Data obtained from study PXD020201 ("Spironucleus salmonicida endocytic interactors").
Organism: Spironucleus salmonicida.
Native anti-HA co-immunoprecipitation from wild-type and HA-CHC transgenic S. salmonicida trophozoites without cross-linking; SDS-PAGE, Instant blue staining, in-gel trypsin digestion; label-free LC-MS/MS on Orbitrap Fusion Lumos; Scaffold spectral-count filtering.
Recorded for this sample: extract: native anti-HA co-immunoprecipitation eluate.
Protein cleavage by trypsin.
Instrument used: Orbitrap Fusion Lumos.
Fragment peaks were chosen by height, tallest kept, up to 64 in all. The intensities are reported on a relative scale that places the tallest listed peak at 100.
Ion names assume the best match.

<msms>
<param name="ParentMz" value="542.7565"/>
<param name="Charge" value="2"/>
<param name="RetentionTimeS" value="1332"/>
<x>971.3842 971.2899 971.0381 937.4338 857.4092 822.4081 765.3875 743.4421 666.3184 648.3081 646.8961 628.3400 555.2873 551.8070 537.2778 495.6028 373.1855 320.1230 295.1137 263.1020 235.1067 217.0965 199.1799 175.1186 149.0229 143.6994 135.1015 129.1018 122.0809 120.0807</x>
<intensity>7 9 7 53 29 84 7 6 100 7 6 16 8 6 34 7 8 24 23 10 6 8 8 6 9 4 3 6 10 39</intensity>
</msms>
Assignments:
175.1186: y1
537.2778: y4
666.3184: y5
765.3875: y6
822.4081: y7
937.4338: y8
263.1020: b2
320.1230: b3
648.3081: y5-H2O
235.1067: a2
120.0807: F immonium
Top candidate: FDGVESQFR 99%
Formula: C48H69N13O16
Monoisotopic mass: 1083.4985 Da
Bond coverage: 6 of 8
Protein match: glutamate--tRNA ligase (SS50377_11077, V6LYG6)
Residues: 267-275
Protein's organism: Spironucleus salmonicida
Order not shown by the fragments: S6-F8